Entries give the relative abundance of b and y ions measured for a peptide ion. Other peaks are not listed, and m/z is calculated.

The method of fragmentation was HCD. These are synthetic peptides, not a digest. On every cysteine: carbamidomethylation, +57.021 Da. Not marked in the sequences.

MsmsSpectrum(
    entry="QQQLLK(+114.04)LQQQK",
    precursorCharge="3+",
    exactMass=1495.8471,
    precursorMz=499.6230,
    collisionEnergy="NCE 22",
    peaks=[(147.11, 13, "y1"), (257.12, 7, "b2"), (275.17, 6, "y2"), (322.69, 10, "y5^2"), (385.18, 4, "b3"), (403.23, 15, "y3"), (427.25, 6, "b6^2"), (443.76, 53, "y6^2"), (498.27, 14, "b4"), (500.30, 100, "y7^2"), (531.29, 40, "y4"), (556.84, 17, "y8^2"), (611.35, 23, "b5"), (620.87, 20, "y9^2"), (644.37, 59, "y5"), (675.88, 4, "b10^2"), (853.49, 5, "b6"), (886.51, 11, "y6")]
)

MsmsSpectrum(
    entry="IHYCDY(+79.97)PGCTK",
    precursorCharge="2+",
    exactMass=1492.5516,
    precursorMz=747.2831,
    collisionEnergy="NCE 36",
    peaks=[(147.11, 44, "y1"), (248.16, 7, "y2"), (251.15, 100, "b2"), (408.19, 16, "y3"), (414.21, 25, "b3"), (562.27, 88, "y5"), (690.74, 32, "y10^2"), (805.30, 24, "y6"), (920.32, 7, "y7"), (932.30, 25, "b6"), (1080.35, 7, "y8"), (1243.42, 40, "y9")]
)

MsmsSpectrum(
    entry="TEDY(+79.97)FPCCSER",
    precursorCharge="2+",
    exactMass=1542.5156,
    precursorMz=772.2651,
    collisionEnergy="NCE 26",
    peaks=[(175.12, 5, "y1"), (231.10, 11, "b2"), (304.16, 2, "y2"), (346.12, 12, "b3"), (391.19, 6, "y3"), (404.66, 2, "y6^2"), (478.19, 2, "y7^2"), (551.22, 6, "y4"), (589.15, 30, "b4"), (657.22, 2, "y9^2"), (711.25, 6, "y5"), (736.22, 10, "b5"), (808.31, 100, "y6"), (955.38, 28, "y7"), (1198.41, 9, "y8"), (1313.43, 27, "y9")]
)

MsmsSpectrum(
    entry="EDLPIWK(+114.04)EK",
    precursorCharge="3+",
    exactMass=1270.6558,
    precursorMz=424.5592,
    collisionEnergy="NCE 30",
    peaks=[(147.11, 26, "y1"), (245.08, 15, "b2"), (276.16, 12, "y2"), (352.69, 5, "y4^2"), (358.16, 15, "b3"), (455.21, 20, "b4"), (457.76, 35, "y6^2"), (518.29, 80, "y3"), (704.37, 100, "y4"), (817.46, 15, "y5")]
)

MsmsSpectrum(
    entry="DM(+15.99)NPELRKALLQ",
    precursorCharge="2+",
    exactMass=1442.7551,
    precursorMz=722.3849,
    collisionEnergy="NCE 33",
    peaks=[(147.08, 98, "y1"), (260.16, 58, "y2"), (263.07, 100, "b2"), (373.24, 4, "y3"), (377.11, 30, "b3"), (421.28, 2, "y7^2"), (444.28, 2, "y4"), (474.17, 1, "b4"), (485.81, 1, "y8^2"), (500.75, 2, "b8^2"), (534.33, 51, "y9^2"), (536.27, 17, "b9^2"), (572.38, 5, "y5"), (591.35, 23, "y10^2"), (592.81, 16, "b10^2"), (603.21, 3, "b5"), (649.35, 9, "b11^2"), (664.87, 15, "y11^2"), (716.29, 1, "b6"), (728.48, 11, "y6"), (841.56, 17, "y7"), (872.39, 3, "b7"), (970.60, 7, "y8"), (1000.49, 3, "b8"), (1067.66, 50, "y9"), (1071.53, 4, "b9"), (1181.70, 13, "y10"), (1184.61, 6, "b10"), (1297.69, 3, "b11")]
)

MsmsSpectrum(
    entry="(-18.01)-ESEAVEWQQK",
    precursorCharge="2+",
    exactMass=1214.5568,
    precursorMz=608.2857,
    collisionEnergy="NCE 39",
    peaks=[(147.11, 27, "y1"), (199.07, 22, "b2"), (275.17, 26, "y2"), (328.11, 100, "b3"), (399.15, 58, "b4"), (403.23, 13, "y3"), (409.21, 2, "y6^2"), (498.22, 6, "b5"), (589.31, 29, "y4"), (718.35, 34, "y5"), (817.42, 13, "y6"), (888.46, 5, "y7")]
)

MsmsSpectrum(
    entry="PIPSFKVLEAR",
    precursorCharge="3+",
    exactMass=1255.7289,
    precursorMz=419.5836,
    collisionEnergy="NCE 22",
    peaks=[(211.14, 13, "b2"), (246.16, 4, "y2"), (375.20, 2, "y3"), (431.76, 1, "y7^2"), (475.28, 3, "y8^2"), (488.28, 4, "y4"), (523.80, 100, "y9^2"), (580.35, 3, "y10^2"), (587.35, 4, "y5"), (715.45, 1, "y6")]
)